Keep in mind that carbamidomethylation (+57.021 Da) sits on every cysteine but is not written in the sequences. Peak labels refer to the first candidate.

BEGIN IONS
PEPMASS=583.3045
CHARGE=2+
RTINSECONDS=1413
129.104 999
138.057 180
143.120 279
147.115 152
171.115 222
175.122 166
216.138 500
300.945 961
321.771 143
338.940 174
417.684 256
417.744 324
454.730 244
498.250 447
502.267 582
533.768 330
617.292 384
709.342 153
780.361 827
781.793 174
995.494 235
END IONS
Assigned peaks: y1 175.122 | y4 502.267 | y5 617.292 | y6 780.361 | y7(2+) 454.730 | y8 995.494 | y8(2+) 498.250 | y9(2+) 533.768 | b2 171.115 | a2 143.120 | internal SK 216.138
Putative IDs:
#1 VASKYDTPER 99%
Formula: C50H80N14O18 | Theoretical neutral mass: 1164.5775 Da | Error: +14.5 ppm | Explained intensity: 55% | Bond coverage: 7 of 9 | Protein's organism: Carnobacterium maltaromaticum

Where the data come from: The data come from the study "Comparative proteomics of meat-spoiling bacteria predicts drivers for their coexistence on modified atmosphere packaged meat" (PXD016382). The sample: material: bacterial cells; medium: meat simulation medium; time: exponential growth phase. Protein digestion was performed with trypsin. MS/MS on Q Exactive HF-X, fragmentation by HCD.